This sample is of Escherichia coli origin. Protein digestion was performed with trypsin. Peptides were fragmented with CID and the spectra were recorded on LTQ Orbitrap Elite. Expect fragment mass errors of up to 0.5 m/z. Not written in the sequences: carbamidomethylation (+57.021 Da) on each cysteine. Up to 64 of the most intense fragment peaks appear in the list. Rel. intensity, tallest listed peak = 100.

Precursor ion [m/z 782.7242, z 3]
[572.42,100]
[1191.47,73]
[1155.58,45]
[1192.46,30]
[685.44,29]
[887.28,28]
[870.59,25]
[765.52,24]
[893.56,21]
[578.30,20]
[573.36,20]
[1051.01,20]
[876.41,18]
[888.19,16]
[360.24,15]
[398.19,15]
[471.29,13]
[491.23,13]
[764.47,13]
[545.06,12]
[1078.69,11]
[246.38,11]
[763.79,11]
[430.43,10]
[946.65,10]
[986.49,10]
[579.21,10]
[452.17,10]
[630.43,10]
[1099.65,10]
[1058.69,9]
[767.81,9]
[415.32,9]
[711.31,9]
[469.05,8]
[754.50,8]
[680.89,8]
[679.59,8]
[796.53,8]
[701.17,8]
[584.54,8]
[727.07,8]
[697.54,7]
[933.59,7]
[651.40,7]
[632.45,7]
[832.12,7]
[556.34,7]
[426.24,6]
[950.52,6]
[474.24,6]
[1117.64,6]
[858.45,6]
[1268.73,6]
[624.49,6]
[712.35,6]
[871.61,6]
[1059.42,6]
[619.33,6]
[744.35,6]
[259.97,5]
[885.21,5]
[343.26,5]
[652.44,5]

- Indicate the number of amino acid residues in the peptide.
  Residues: 23.

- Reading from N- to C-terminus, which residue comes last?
  That is lysine (K).

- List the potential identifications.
  NMGGMASLMGKLPGMGQIPDNVK - 99%

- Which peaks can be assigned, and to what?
  246.38  y2
360.24  y3 or b4
474.24  b5-NH3
491.23  b5
572.42  y5
573.36  y5 13C
578.30  y11(2+)
632.45  b7-NH3
685.44  y6
744.35  b8-H2O
767.81  b16(2+)
796.53  y7-NH3
870.59  y8
871.61  y8 13C
876.41  b9-NH3
893.56  b9
933.59  b10-NH3
950.52  b10
1051.01  b21(2+) or y21(2+)
1058.69  y10
1078.69  b11
1155.58  y11
1191.47  b12
1192.46  b12 13C
1268.73  y12